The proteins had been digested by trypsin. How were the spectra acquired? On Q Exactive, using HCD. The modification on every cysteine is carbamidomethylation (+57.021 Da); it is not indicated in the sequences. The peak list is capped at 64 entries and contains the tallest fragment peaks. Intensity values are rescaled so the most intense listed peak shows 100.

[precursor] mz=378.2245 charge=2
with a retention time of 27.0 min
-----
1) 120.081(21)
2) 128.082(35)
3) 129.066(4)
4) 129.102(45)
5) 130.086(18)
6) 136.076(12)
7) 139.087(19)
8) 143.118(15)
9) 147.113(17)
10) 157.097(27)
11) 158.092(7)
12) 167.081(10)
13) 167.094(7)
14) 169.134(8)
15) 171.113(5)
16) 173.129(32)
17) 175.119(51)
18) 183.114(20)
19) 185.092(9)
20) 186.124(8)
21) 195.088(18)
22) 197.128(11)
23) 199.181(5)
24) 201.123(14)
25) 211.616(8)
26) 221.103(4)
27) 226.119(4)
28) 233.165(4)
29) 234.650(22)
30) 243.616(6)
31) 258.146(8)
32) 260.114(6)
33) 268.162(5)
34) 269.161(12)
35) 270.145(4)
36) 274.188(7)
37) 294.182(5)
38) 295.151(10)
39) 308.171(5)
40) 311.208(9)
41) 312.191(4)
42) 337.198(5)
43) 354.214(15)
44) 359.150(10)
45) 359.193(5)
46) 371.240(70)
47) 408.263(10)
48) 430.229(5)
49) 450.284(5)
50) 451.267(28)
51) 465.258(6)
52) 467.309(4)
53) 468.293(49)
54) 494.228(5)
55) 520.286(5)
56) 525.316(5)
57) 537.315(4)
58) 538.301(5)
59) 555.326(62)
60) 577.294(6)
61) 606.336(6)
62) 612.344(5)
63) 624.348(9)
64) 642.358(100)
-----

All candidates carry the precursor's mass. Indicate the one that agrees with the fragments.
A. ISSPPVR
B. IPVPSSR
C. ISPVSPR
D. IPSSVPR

Answer A: ISSPPVR.

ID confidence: very strong, 99%
Marked peaks: 157.097 internal SP-CO; 158.092 y1-NH3; 167.081 internal SP-H2O; 169.134 internal PV-CO; 173.129 a2; 175.119 y1; 183.114 b2-H2O; 185.092 internal SP; 197.128 internal PV; 201.123 b2; 234.650 y4²⁺; 269.161 y5-H2O²⁺; 270.145 b3-H2O; 274.188 y2; 294.182 internal PPV; 354.214 y3-NH3; 371.240 y3; 450.284 y4-H2O; 451.267 y4-NH3; 468.293 y4; 537.315 y5-H2O; 538.301 y5-NH3; 555.326 y5; 624.348 y6-H2O; 642.358 y6